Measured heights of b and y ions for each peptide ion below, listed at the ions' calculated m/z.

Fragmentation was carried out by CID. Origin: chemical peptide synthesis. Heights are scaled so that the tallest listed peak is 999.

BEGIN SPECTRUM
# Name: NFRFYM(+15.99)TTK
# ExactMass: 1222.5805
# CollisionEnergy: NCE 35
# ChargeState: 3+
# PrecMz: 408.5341
ProductMz & rel. int. & label \\
481.742 & 999 & y7 2+ \\
555.276 & 962 & y8 2+ \\
496.244 & 255 & y4 \\
349.208 & 218 & y3 \\
262.119 & 136 & b2 \\
364.679 & 98 & b5 2+ \\
438.197 & 68 & b6 2+ \\
248.160 & 57 & y2 \\
248.625 & 57 & y4 2+ \\
330.157 & 50 & y5 2+ \\
659.307 & 48 & y5 \\
418.220 & 44 & b3 \\
806.375 & 33 & y6 \\
539.245 & 27 & b8 2+ \\
175.108 & 25 & y3 2+ \\
565.288 & 25 & b4 \\
488.721 & 23 & b7 2+ \\
209.614 & 23 & b3 2+ \\
283.148 & 23 & b4 2+ \\
403.691 & 21 & y6 2+ \\
147.113 & 16 & y1 \\
728.352 & 16 & b5 \\
976.435 & 1 & b7 \\
875.387 & 1 & b6 \\
END SPECTRUM

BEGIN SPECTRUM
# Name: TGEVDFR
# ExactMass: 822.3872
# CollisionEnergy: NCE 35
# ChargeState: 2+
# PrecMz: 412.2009
ProductMz & rel. int. & label \\
536.283 & 999 & y4 \\
322.187 & 901 & y2 \\
437.214 & 756 & y3 \\
665.325 & 662 & y5 \\
288.119 & 608 & b3 \\
502.214 & 404 & b5 \\
387.187 & 358 & b4 \\
159.076 & 334 & b2 \\
722.347 & 264 & y6 \\
175.119 & 96 & y1 \\
361.677 & 47 & y6 2+ \\
333.166 & 47 & y5 2+ \\
649.283 & 39 & b6 \\
268.645 & 11 & y4 2+ \\
END SPECTRUM

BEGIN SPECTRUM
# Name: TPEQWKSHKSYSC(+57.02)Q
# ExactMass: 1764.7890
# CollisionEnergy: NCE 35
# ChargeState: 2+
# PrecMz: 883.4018
ProductMz & rel. int. & label \\
810.367 & 999 & b13 2+ \\
996.420 & 739 & y8 \\
784.352 & 624 & y12 2+ \\
1124.515 & 488 & y9 \\
772.329 & 456 & y6 \\
770.383 & 417 & b6 \\
1122.569 & 416 & b9 \\
832.878 & 351 & y13 2+ \\
719.830 & 349 & y11 2+ \\
1372.664 & 329 & b11 \\
1310.595 & 256 & y10 \\
642.288 & 256 & b5 \\
644.234 & 233 & y5 \\
994.474 & 223 & b8 \\
730.352 & 209 & b12 2+ \\
857.415 & 207 & b7 \\
394.139 & 174 & y3 \\
909.388 & 151 & y7 \\
557.202 & 136 & y4 \\
1459.696 & 123 & b12 \\
307.107 & 117 & y2 \\
456.209 & 116 & b4 \\
686.836 & 86 & b11 2+ \\
328.150 & 67 & b3 \\
1567.696 & 35 & y12 \\
1438.653 & 34 & y11 \\
1209.601 & 30 & b10 \\
455.198 & 9 & y7 2+ \\
429.211 & 5 & b7 2+ \\
END SPECTRUM

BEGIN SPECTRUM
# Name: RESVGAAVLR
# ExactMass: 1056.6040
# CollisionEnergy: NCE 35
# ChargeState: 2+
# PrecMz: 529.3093
ProductMz & rel. int. & label \\
883.500 & 999 & b9 \\
770.416 & 908 & b8 \\
772.468 & 659 & y8 \\
671.347 & 587 & b7 \\
901.510 & 585 & y9 \\
175.119 & 474 & y1 \\
586.367 & 253 & y6 \\
685.436 & 185 & y7 \\
600.310 & 161 & b6 \\
286.151 & 103 & b2 \\
458.309 & 76 & y4 \\
472.251 & 71 & b4 \\
373.183 & 56 & b3 \\
288.203 & 56 & y2 \\
336.177 & 45 & b7 2+ \\
385.711 & 41 & b8 2+ \\
387.271 & 38 & y3 \\
442.253 & 25 & b9 2+ \\
300.659 & 15 & b6 2+ \\
343.221 & 7 & y7 2+ \\
451.259 & 6 & y9 2+ \\
293.687 & 3 & y6 2+ \\
265.140 & 2 & b5 2+ \\
265.176 & 2 & y5 2+ \\
529.273 & 2 & b5 \\
529.346 & 2 & y5 \\
END SPECTRUM

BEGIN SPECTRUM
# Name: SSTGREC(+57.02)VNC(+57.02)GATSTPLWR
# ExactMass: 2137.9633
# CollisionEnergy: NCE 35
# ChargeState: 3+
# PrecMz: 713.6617
ProductMz & rel. int. & label \\
571.335 & 999 & y4 \\
860.462 & 889 & y7 \\
690.785 & 840 & b13 2+ \\
640.261 & 839 & b12 2+ \\
759.415 & 774 & y6 \\
672.383 & 773 & y5 \\
631.801 & 500 & y11 2+ \\
988.521 & 426 & y9 \\
877.383 & 313 & b8 \\
784.825 & 288 & b15 2+ \\
931.500 & 248 & y8 \\
574.779 & 228 & y10 2+ \\
991.426 & 207 & b9 \\
576.232 & 196 & b10 2+ \\
982.933 & 193 & b18 2+ \\
982.957 & 193 & y17 2+ \\
932.433 & 192 & y16 2+ \\
825.872 & 172 & y14 2+ \\
734.301 & 166 & b14 2+ \\
761.350 & 159 & y13 2+ \\
618.284 & 158 & b6 \\
604.743 & 144 & b11 2+ \\
489.242 & 101 & b5 \\
889.893 & 99 & b17 2+ \\
903.922 & 95 & y15 2+ \\
1148.552 & 85 & y10 \\
361.198 & 73 & y2 \\
286.171 & 70 & y4 2+ \\
496.217 & 70 & b9 2+ \\
474.282 & 64 & y3 \\
1151.457 & 62 & b10 \\
439.195 & 60 & b8 2+ \\
778.315 & 59 & b7 \\
1279.515 & 56 & b12 \\
466.253 & 55 & y8 2+ \\
833.351 & 44 & b16 2+ \\
333.140 & 33 & b4 \\
1262.595 & 33 & y11 \\
1026.473 & 32 & y18 2+ \\
245.124 & 29 & b5 2+ \\
276.119 & 29 & b3 \\
336.695 & 26 & y5 2+ \\
1208.478 & 24 & b11 \\
389.661 & 20 & b7 2+ \\
380.211 & 12 & y6 2+ \\
1467.595 & 9 & b14 \\
1380.563 & 9 & b13 \\
1568.643 & 5 & b15 \\
END SPECTRUM

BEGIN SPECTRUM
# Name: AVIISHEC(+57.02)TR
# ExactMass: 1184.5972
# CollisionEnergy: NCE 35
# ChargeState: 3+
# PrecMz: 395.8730
ProductMz & rel. int. & label \\
171.113 & 999 & b2 \\
451.711 & 918 & y7 2+ \\
284.197 & 248 & b3 \\
565.240 & 140 & y4 \\
557.787 & 105 & y9 2+ \\
351.653 & 70 & y5 2+ \\
436.197 & 33 & y3 \\
375.711 & 21 & b7 2+ \\
484.313 & 21 & b5 \\
789.331 & 21 & y6 \\
311.190 & 10 & b6 2+ \\
175.119 & 10 & y1 \\
276.167 & 9 & y2 \\
283.124 & 7 & y4 2+ \\
455.726 & 6 & b8 2+ \\
621.372 & 6 & b6 \\
506.250 & 4 & b9 2+ \\
702.299 & 2 & y5 \\
750.414 & 1 & b7 \\
395.169 & 1 & y6 2+ \\
END SPECTRUM

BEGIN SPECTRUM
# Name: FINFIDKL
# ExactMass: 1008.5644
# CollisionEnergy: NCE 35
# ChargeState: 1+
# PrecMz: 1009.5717
ProductMz & rel. int. & label \\
375.203 & 999 & b3 \\
375.224 & 999 & y3 \\
522.271 & 871 & b4 \\
878.477 & 650 & b7 \\
635.355 & 636 & b5 \\
635.376 & 636 & y5 \\
750.382 & 610 & b6 \\
749.419 & 317 & y6 \\
488.308 & 190 & y4 \\
862.503 & 11 & y7 \\
END SPECTRUM

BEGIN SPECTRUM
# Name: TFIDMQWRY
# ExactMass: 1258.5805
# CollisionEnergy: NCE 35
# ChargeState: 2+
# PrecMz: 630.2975
ProductMz & rel. int. & label \\
1011.472 & 999 & y7 \\
898.388 & 773 & y6 \\
539.761 & 731 & b8 2+ \\
249.123 & 509 & b2 \\
524.262 & 498 & y3 \\
652.320 & 364 & y4 \\
338.182 & 340 & y2 \\
506.239 & 250 & y7 2+ \\
783.361 & 247 & y5 \\
736.333 & 236 & b6 \\
608.275 & 223 & b5 \\
477.234 & 192 & b4 \\
1078.514 & 165 & b8 \\
922.413 & 141 & b7 \\
362.207 & 138 & b3 \\
579.774 & 93 & y8 2+ \\
392.184 & 37 & y5 2+ \\
182.081 & 20 & y1 \\
1158.540 & 6 & y8 \\
END SPECTRUM

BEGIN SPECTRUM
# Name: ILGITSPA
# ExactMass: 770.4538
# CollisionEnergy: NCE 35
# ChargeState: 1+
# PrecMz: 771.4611
ProductMz & rel. int. & label \\
682.413 & 999 & b7 \\
585.361 & 841 & b6 \\
498.329 & 128 & b5 \\
545.293 & 124 & y6 \\
658.377 & 113 & y7 \\
397.281 & 72 & b4 \\
375.187 & 50 & y4 \\
488.271 & 31 & y5 \\
284.197 & 29 & b3 \\
274.140 & 15 & y3 \\
227.175 & 8 & b2 \\
END SPECTRUM